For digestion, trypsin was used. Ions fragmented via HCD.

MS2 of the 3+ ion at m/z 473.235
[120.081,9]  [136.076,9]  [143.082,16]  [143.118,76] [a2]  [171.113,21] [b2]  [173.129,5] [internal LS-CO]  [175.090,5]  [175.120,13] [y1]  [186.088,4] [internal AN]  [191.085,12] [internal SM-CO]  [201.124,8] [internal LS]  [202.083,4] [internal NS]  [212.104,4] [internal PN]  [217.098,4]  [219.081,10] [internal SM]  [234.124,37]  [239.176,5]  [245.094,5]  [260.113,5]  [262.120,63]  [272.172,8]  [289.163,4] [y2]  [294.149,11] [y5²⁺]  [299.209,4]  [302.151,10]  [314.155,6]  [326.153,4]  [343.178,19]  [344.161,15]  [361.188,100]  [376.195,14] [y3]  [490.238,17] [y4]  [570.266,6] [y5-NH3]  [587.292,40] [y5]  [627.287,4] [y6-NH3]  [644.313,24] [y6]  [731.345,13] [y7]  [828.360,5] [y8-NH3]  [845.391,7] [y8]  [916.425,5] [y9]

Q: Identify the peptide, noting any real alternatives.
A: GILSMANSGPNSNR (confidence 99%)

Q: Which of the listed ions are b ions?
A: b2.